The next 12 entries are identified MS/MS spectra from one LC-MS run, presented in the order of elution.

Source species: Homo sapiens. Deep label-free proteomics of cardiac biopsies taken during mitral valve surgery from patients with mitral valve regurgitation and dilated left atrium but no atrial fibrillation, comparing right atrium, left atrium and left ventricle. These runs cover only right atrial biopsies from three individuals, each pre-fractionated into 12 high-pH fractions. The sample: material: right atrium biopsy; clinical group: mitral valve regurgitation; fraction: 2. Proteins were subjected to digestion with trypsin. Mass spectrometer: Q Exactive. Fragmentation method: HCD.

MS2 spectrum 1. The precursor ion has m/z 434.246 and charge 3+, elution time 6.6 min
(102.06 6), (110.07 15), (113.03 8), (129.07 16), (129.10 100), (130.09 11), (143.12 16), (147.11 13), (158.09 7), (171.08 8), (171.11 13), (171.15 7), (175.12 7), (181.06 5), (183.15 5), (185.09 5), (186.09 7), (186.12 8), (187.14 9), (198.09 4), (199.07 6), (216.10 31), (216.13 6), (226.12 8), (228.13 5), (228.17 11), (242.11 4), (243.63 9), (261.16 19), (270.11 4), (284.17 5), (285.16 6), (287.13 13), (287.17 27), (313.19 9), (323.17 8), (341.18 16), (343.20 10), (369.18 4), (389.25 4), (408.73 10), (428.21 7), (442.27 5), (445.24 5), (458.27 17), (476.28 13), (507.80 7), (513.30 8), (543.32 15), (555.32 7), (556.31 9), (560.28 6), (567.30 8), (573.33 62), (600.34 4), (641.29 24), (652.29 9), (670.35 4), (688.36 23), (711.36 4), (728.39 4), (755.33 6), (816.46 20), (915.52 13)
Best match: TNAVVKDPSKNK
Probability correct: 99%
Alternatives: n/a
Molecular formula: C55H97N17O19
Calculated mass: 1299.7147 Da
Order taken from the database: none
Matched peaks:
129.10 y(1)-H2O
130.09 y(1)-NH3
143.12 internal AV-CO
147.11 y(1)
158.09 internal NA-CO
171.11 internal AV
185.09 internal PS
186.09 internal NA
198.09 b(2)-H2O
199.07 b(2)-NH3
216.10 b(2)
216.13 internal SK
228.17 internal VK
261.16 y(2)
270.11 b(3)-NH3
285.16 internal NAV
287.13 b(3)
287.17 y(5)²⁺
313.19 internal PSK
341.18 internal KDP
343.20 internal VKD
369.18 b(4)-NH3
389.25 y(3)
408.73 y(7)²⁺
428.21 internal KDPS
442.27 internal VVKD
458.27 y(8)²⁺
476.28 y(4)
507.80 y(9)²⁺
543.32 y(10)²⁺
555.32 y(5)-H2O
556.31 y(5)-NH3
573.33 y(5)
600.34 y(11)²⁺
670.35 y(6)-H2O
688.36 y(6)
711.36 b(7)-NH3
728.39 b(7)
816.46 y(7)
915.52 y(8)

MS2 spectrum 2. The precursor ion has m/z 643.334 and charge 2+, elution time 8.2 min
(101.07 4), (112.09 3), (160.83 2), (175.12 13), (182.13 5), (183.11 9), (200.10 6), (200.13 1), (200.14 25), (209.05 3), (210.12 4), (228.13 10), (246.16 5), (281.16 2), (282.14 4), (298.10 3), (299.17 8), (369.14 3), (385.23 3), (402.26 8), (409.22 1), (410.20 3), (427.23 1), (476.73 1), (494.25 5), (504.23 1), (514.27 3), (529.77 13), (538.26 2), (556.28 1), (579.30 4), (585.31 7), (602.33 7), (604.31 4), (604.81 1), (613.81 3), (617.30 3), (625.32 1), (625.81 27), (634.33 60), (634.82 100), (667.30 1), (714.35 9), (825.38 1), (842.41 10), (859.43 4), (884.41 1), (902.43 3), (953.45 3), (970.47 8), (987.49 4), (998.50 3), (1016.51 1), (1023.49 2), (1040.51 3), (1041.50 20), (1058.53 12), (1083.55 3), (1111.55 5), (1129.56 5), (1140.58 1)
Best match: QVAQQEAERAR
Probability correct: 99%
Alternatives: n/a
Molecular formula: C51H88N20O19
Calculated mass: 1284.6535 Da
Order taken from the database: Q5-E6, A7-E8
Matched peaks:
101.07 a(1)
112.09 imm. R-NH3
175.12 y(1)
200.10 internal AQ
200.14 a(2)
210.12 b(2)-H2O
228.13 b(2)
246.16 y(2)
281.16 b(3)-H2O
282.14 b(3)-NH3
299.17 b(3)
385.23 y(3)-NH3
402.26 y(3)
409.22 b(4)-H2O
410.20 b(4)-NH3
427.23 b(4)
494.25 y(8)²⁺
514.27 y(4)-NH3
529.77 y(9)²⁺
538.26 b(5)-NH3
556.28 b(10)²⁺
579.30 y(10)²⁺
585.31 y(5)-NH3
602.33 y(5)
634.33 parent-H2O²⁺
634.82 parent-NH3²⁺
667.30 b(6)-NH3
714.35 y(6)-NH3
842.41 y(7)-NH3
859.43 y(7)
884.41 b(8)
970.47 y(8)-NH3
987.49 y(8)
1023.49 b(9)-NH3
1040.51 b(9)
1041.50 y(9)-NH3
1058.53 y(9)
1083.55 a(10)
1111.55 b(10)
1140.58 y(10)-NH3

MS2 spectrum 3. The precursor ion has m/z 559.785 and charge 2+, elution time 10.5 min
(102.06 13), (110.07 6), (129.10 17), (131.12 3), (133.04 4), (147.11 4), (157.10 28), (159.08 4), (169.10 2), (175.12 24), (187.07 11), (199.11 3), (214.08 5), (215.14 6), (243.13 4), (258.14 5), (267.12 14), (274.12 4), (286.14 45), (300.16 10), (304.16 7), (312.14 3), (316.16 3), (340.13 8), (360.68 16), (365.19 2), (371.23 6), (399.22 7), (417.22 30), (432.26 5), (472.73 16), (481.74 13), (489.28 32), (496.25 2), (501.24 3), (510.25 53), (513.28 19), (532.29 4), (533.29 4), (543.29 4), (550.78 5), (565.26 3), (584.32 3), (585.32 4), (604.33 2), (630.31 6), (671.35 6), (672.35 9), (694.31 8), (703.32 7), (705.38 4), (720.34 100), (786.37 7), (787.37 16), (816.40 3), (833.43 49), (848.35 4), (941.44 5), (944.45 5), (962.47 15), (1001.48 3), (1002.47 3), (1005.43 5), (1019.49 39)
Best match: VGELC(cam)AGKER
Probability correct: 99%
Alternatives: n/a
Molecular formula: C45H79N15O16S
Calculated mass: 1117.5550 Da
Order taken from the database: C5-A6
Matched peaks:
102.06 imm. E
129.10 a(2)
133.04 imm. C(cam)
157.10 b(2)
159.08 internal GE-CO
175.12 y(1)
187.07 internal GE
215.14 internal EL-CO
243.13 internal EL
258.14 a(3)
274.12 internal LC(cam)
286.14 b(3)
300.16 internal GEL
304.16 y(2)
360.68 y(6)²⁺
371.23 a(4)
399.22 b(4)
417.22 y(7)²⁺
432.26 y(3)
472.73 b(9)²⁺
481.74 y(8)²⁺
489.28 y(4)
501.24 y(9)-H2O²⁺
510.25 y(9)²⁺
543.29 y(5)-NH3
550.78 parent-H2O²⁺
703.32 y(6)-NH3
720.34 y(6)
816.40 y(7)-NH3
833.43 y(7)
944.45 b(9)
962.47 y(8)
1001.48 y(9)-H2O
1002.47 y(9)-NH3
1019.49 y(9)

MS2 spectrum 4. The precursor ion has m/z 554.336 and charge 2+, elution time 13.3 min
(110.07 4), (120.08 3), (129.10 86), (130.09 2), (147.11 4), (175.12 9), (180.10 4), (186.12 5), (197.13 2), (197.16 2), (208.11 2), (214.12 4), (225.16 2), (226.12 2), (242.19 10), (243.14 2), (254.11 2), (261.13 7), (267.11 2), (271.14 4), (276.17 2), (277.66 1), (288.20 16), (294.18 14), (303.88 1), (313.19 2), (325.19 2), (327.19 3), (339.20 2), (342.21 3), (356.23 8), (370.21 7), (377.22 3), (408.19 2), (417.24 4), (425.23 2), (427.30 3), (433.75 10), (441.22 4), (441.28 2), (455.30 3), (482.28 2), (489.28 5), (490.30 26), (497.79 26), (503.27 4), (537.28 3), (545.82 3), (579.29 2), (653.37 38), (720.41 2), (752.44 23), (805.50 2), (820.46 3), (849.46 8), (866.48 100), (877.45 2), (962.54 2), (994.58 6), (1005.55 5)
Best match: IKNVVHELR
Probability correct: 99%
Alternatives: n/a
Molecular formula: C49H86N16O13
Calculated mass: 1106.6560 Da
Order taken from the database: none
Matched peaks:
110.07 imm. H
175.12 y(1)
186.12 internal NV-CO
214.12 internal NV
225.16 b(2)-NH3
242.19 b(2)
243.14 internal KN
267.11 internal HE
277.66 y(4)²⁺
288.20 y(2)
313.19 internal NVV
327.19 y(5)²⁺
339.20 b(3)-NH3
342.21 internal KNV
356.23 b(3)
417.24 y(3)
425.23 y(7)-NH3²⁺
427.30 a(4)
433.75 y(7)²⁺
441.28 internal KNVV
455.30 b(4)
489.28 y(8)-NH3²⁺
497.79 y(8)²⁺
537.28 y(4)-NH3
545.82 parent-NH3²⁺
653.37 y(5)
752.44 y(6)
820.46 b(7)
849.46 y(7)-NH3
866.48 y(7)
994.58 y(8)

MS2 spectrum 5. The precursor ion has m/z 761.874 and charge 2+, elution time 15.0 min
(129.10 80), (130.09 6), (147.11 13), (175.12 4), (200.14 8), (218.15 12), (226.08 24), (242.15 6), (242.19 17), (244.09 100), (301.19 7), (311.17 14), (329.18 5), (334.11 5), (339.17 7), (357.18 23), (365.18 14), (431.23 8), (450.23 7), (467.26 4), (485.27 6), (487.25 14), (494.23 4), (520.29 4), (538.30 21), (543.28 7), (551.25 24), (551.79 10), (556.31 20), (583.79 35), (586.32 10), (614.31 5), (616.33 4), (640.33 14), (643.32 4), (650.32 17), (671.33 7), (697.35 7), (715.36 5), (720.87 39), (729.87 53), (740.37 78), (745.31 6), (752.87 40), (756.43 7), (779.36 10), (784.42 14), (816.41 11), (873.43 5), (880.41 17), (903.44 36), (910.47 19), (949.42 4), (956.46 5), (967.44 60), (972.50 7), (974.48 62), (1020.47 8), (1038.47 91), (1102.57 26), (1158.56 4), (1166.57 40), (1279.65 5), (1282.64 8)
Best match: ENIKASTEVGEM(ox)AK
Probability correct: 99%
Alternatives: n/a
Molecular formula: C62H107N17O25S
Calculated mass: 1521.7345 Da
Order taken from the database: none
Matched peaks:
129.10 y(1)-H2O
130.09 y(1)-NH3
147.11 y(1)
200.14 y(2)-H2O
218.15 y(2)
226.08 b(2)-H2O
242.19 internal IK
244.09 b(2)
301.19 y(3)-CH4SO
329.18 a(3)
334.11 internal GEM(ox)
339.17 b(3)-H2O
357.18 b(3)
365.18 y(3)
467.26 b(4)-H2O
485.27 b(4)
487.25 y(5)-CH4SO
494.23 y(4)
538.30 b(5)-H2O
551.25 y(5)
551.79 y(11)-CH4SO²⁺
556.31 b(5)
583.79 y(11)²⁺
586.32 y(6)-CH4SO
640.33 y(12)²⁺
650.32 y(6)
697.35 y(13)²⁺
715.36 y(7)-CH4SO
729.87 parent-CH4SO²⁺
752.87 parent-H2O²⁺
779.36 y(7)
816.41 y(8)-CH4SO
873.43 b(8)
880.41 y(8)
903.44 y(9)-CH4SO
949.42 y(9)-H2O
967.44 y(9)
972.50 b(9)
974.48 y(10)-CH4SO
1020.47 y(10)-H2O
1038.47 y(10)
1102.57 y(11)-CH4SO
1158.56 b(11)
1166.57 y(11)
1279.65 y(12)

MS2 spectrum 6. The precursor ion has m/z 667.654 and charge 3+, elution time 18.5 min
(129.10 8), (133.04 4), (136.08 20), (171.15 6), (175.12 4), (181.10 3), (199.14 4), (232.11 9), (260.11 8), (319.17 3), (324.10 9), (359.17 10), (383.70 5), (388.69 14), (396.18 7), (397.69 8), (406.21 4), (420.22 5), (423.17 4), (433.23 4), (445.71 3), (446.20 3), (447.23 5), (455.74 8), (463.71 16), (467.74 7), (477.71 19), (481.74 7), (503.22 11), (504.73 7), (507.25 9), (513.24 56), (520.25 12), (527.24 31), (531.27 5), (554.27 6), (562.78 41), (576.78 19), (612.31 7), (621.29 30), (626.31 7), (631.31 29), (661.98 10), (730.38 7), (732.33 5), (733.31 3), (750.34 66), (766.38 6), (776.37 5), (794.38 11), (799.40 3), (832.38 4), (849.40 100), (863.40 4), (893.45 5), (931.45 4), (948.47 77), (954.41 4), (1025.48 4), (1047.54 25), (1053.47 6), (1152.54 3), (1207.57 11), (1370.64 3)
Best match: RSDSGKYC(cam)VVVENSTGSR
Probability correct: 99%
Alternatives: n/a
Molecular formula: C80H133N27O31S
Calculated mass: 1999.9382 Da
Order taken from the database: R1-D3, G16-S17
Matched peaks:
133.04 imm. C(cam)
136.08 imm. Y
171.15 internal VV-CO
175.12 y(1)
199.14 internal VV
232.11 internal C(cam)V-CO
260.11 internal C(cam)V
319.17 y(3)
324.10 internal YC(cam)
359.17 b(3)
388.69 b(7)-H2O²⁺
397.69 b(7)²⁺
420.22 y(4)
423.17 internal YC(cam)V
446.20 b(4)
477.71 b(8)²⁺
503.22 b(5)
507.25 y(5)
527.24 b(9)²⁺
576.78 b(10)²⁺
621.29 y(6)
626.31 b(11)²⁺
631.31 b(6)
661.98 parent-NH3³⁺
732.33 y(7)-H2O
733.31 y(7)-NH3
750.34 y(7)
766.38 a(7)
776.37 b(7)-H2O
794.38 b(7)
832.38 y(8)-NH3
849.40 y(8)
931.45 y(9)-NH3
948.47 y(9)
954.41 b(8)
1025.48 a(9)
1047.54 y(10)
1053.47 b(9)
1152.54 b(10)
1207.57 y(11)
1370.64 y(12)

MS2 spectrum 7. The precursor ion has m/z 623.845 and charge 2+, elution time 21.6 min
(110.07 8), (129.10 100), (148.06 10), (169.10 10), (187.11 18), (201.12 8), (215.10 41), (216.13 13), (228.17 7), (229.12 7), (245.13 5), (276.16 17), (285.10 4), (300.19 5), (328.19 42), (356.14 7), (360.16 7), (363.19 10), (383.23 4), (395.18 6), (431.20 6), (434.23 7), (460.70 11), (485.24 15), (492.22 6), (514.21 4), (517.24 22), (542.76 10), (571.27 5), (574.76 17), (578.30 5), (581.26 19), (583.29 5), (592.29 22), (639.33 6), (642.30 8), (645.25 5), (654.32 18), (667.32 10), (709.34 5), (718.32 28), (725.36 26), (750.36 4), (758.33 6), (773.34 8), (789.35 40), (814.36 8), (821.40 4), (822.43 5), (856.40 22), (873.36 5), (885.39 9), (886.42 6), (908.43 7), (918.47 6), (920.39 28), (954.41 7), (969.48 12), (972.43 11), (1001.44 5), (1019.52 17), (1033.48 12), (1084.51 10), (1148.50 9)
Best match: VKTAELLNAC(cam)K
Probability correct: 90%
Alternatives: n/a
Molecular formula: C53H95N15O17S
Calculated mass: 1245.6751 Da
Order taken from the database: V1-K2, A4-L7, N8-K11
Matched peaks:
129.10 y(1)-H2O
228.17 b(2)
383.23 b(4)-NH3
492.22 y(4)
918.47 y(8)
1019.52 y(9)

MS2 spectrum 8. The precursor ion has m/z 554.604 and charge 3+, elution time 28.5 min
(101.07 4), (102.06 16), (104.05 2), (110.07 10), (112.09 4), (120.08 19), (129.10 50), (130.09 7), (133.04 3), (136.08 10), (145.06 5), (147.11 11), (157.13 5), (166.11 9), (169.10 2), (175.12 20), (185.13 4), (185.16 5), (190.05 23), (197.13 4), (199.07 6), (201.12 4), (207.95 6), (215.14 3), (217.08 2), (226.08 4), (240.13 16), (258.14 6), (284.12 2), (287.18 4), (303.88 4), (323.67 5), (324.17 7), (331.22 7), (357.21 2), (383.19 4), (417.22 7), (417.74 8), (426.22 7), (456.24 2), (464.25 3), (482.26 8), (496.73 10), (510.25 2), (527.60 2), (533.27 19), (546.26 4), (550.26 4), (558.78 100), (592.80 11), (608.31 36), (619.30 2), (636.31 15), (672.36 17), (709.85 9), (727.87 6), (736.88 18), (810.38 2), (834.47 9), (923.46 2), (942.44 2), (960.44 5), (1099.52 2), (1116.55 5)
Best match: (ac)-M(ox)EKVPGEMEIERR
Probability correct: 99%
Alternatives: n/a
Molecular formula: C68H116N20O24S2
Calculated mass: 1660.7913 Da
Order taken from the database: G6-E7, M8-E9, I10-E11
Matched peaks:
102.06 imm. E
104.05 imm. M
112.09 imm. R-NH3
166.11 y(2)²⁺
175.12 y(1)
190.05 b(1)
197.13 internal VP
240.13 internal EK-H2O
258.14 internal EK
284.12 internal PGE
287.18 y(4)²⁺
331.22 y(2)
357.21 internal EKV
383.19 b(3)-CH4SO
417.22 y(6)²⁺
482.26 b(4)-CH4SO
510.25 y(8)²⁺
533.27 parent-CH4SO³⁺
546.26 b(4)
550.26 y(9)-NH3²⁺
558.78 y(9)²⁺
608.31 y(10)²⁺
672.36 y(11)²⁺
727.87 y(12)-H2O²⁺
736.88 y(12)²⁺
1099.52 y(9)-NH3
1116.55 y(9)

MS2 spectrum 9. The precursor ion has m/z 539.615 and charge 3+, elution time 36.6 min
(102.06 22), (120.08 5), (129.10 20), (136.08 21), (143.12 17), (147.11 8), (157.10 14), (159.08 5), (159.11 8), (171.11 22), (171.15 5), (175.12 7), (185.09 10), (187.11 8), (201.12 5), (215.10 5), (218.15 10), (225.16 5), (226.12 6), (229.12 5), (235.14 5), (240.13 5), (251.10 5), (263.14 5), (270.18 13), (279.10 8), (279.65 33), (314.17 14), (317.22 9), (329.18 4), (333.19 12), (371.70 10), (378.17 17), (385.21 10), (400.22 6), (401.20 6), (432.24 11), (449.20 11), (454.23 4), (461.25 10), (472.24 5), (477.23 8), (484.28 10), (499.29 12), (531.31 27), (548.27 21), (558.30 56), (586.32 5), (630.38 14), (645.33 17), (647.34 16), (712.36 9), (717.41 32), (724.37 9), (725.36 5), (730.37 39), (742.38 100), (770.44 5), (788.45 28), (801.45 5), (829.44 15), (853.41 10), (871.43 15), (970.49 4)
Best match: VAVVDYVEPSPQGTR
Probability correct: 99%
Alternatives: n/a
Molecular formula: C71H113N19O24
Calculated mass: 1615.8206 Da
Order taken from the database: V1-A2, V4-D5, G13-T14
Matched peaks:
102.06 imm. E
136.08 imm. Y
143.12 a(2)
157.10 internal PS-CO
159.08 internal GT
171.11 b(2)
175.12 y(1)
185.09 internal PS
187.11 internal VD-CO
201.12 internal VE-CO
215.10 internal VD
226.12 internal PQ
229.12 internal VE
235.14 internal YV-CO
251.10 internal DY-CO
263.14 internal YV
270.18 b(3)
279.10 internal DY
279.65 y(5)²⁺
314.17 internal VVD
333.19 y(3)
371.70 y(7)²⁺
378.17 internal VDY
385.21 internal AVVD
461.25 y(4)
477.23 y(9)-NH3²⁺
484.28 b(5)
558.30 y(5)
645.33 y(6)
647.34 b(6)
724.37 y(7)-H2O
725.36 y(7)-NH3
742.38 y(7)
853.41 y(8)-H2O
871.43 y(8)
970.49 y(9)

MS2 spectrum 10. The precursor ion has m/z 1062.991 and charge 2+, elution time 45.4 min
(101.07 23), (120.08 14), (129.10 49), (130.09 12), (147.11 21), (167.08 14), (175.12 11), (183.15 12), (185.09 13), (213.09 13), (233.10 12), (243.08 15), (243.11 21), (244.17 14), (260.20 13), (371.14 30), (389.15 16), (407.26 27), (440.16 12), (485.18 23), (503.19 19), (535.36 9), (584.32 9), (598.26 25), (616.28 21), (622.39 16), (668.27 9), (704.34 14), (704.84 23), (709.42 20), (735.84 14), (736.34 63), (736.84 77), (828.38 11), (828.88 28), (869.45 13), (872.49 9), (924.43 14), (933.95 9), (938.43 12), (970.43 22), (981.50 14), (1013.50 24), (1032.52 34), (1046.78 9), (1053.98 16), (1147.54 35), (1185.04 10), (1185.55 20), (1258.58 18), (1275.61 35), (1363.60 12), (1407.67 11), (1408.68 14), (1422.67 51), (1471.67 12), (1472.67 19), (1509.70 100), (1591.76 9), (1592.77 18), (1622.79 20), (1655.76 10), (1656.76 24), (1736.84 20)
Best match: EMQNLSFQDC(cam)YSSKFLK
Probability correct: 99%
Alternatives: n/a
Molecular formula: C93H141N23O30S2
Calculated mass: 2123.9656 Da
Order taken from the database: E1-Q3
Matched peaks:
101.07 imm. Q
120.08 imm. F
129.10 y(1)-H2O
130.09 y(1)-NH3
147.11 y(1)
233.10 a(2)
243.08 b(2)-H2O
243.11 internal QN
260.20 y(2)
371.14 b(3)-H2O
389.15 b(3)
407.26 y(3)
485.18 b(4)-H2O
503.19 b(4)
535.36 y(4)
598.26 b(5)-H2O
616.28 b(5)
622.39 y(5)
709.42 y(6)
872.49 y(7)
924.43 y(15)-NH3²⁺
1032.52 y(8)
1053.98 parent-H2O²⁺
1147.54 y(9)
1258.58 y(10)-NH3
1275.61 y(10)
1422.67 y(11)
1509.70 y(12)
1622.79 y(13)
1736.84 y(14)

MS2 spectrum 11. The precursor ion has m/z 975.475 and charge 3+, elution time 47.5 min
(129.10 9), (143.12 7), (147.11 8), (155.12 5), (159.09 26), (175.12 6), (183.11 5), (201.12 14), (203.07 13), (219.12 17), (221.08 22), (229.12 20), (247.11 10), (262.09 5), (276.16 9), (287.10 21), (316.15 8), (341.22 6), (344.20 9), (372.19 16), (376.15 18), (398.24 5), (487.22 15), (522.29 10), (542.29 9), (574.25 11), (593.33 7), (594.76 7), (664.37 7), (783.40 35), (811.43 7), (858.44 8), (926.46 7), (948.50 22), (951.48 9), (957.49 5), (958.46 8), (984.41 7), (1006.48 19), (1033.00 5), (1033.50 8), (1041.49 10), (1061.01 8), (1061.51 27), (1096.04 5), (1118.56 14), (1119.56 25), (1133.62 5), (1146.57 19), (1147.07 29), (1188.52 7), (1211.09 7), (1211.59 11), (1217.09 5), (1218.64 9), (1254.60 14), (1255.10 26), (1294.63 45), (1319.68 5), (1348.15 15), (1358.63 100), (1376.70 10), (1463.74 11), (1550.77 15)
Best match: M(ox)VEVQNQQFQINSNDGKPLFTVDEK
Probability correct: 90%
Alternatives: n/a
Molecular formula: C126H198N34O44S
Calculated mass: 2923.4022 Da
Order taken from the database: V4-D15, G16-K17, P18-D23
Matched peaks:
129.10 y(1)-H2O
147.11 y(1)
183.11 b(2)-CH4SO
219.12 a(2)
247.11 b(2)
276.16 y(2)
376.15 b(3)
926.46 y(24)³⁺
948.50 y(8)
1096.04 y(19)-NH3²⁺
1133.62 y(10)
1217.09 y(21)-NH3²⁺

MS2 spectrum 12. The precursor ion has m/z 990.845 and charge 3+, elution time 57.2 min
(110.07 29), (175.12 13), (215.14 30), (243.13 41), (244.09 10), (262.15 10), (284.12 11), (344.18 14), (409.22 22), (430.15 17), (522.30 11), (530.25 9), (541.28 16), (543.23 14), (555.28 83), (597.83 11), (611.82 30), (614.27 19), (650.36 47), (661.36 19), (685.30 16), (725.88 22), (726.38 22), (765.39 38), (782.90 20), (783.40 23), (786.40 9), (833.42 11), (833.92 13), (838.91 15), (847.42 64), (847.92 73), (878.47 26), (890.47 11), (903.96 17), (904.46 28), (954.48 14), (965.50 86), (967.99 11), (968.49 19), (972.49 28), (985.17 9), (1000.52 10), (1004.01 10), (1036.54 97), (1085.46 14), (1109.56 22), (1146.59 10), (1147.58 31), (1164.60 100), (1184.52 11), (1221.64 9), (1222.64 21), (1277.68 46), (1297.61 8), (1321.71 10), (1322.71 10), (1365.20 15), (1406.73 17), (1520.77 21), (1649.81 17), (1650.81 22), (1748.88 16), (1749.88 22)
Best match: LETADKQSVHIVENEIQASIDQIFSR
Probability correct: 99%
Alternatives: n/a
Molecular formula: C128H208N36O45
Calculated mass: 2969.5094 Da
Order taken from the database: L1-E2, A4-D5, K6-Q7, S8-V9
Matched peaks:
110.07 imm. H
175.12 y(1)
215.14 a(2)
243.13 b(2)
244.09 internal EN
262.15 y(2)
344.18 b(3)
409.22 y(3)
522.30 y(4)
530.25 b(5)
555.28 b(10)²⁺
611.82 b(11)²⁺
650.36 y(5)
661.36 b(12)²⁺
725.88 b(13)²⁺
726.38 b(13)²⁺ M+1
765.39 y(6)
782.90 b(14)²⁺
783.40 b(14)²⁺ M+1
786.40 b(7)
838.91 b(15)-NH3²⁺
847.42 b(15)²⁺
847.92 b(15)²⁺ M+1
878.47 y(7)
903.96 b(16)²⁺
904.46 b(16)²⁺ M+1
954.48 b(9)-H2O
965.50 y(8)
967.99 b(17)²⁺
968.49 b(17)²⁺ M+1
972.49 b(9)
985.17 parent-NH3³⁺
1036.54 y(9)
1109.56 b(10)
1146.59 y(10)-H2O
1147.58 y(10)-NH3
1164.60 y(10)
1222.64 b(11)
1277.68 y(11)
1321.71 b(12)
1322.71 b(12) M+1
1406.73 y(12)
1520.77 y(13)
1649.81 y(14)
1650.81 y(14) M+1
1748.88 y(15)
1749.88 y(15) M+1